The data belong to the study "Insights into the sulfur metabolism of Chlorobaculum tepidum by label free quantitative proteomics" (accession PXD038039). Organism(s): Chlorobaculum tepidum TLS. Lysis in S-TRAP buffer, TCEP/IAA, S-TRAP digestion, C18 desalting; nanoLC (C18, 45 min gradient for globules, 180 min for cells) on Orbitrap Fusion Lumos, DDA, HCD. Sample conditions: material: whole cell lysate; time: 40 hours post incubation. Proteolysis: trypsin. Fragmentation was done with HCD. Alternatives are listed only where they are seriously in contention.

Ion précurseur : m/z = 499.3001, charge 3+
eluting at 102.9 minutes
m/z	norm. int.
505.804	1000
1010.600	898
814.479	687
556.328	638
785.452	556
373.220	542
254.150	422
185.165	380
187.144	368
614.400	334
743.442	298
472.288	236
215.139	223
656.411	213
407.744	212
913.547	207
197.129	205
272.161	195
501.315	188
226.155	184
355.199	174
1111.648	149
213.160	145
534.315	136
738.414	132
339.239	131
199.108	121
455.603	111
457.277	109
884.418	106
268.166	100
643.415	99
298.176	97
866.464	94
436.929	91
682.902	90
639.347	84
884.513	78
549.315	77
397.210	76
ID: LGTITPVAELKPTR
Confidence in the match: 99%
Mods: none
Chemical formula: C67H118N18O20
Mass error: +1.0 ppm
Share of listed intensity explained: 73%
Protein: DNA ligase (ligA, Q8KF74)
Species: Chlorobaculum tepidum
Residues whose order the peaks leave open: L1-T3, P12-R14
Fragment ions:
373.220	y3
501.315	y4
614.400	y5
743.442	y6
814.479	y7
407.744	y7²⁺
913.547	y8
457.277	y8²⁺
1010.600	y9
505.804	y9²⁺
1111.648	y10
556.328	y10²⁺
272.161	b3
682.902	y13-H2O²⁺
254.150	b3-H2O
187.144	internal-TI-CO
197.129	internal-PV
199.108	internal-TP
215.139	internal-TI
226.155	internal-KP
268.166	internal-PVA
298.176	internal-TPV
339.239	internal-LKP
397.210	internal-PVAE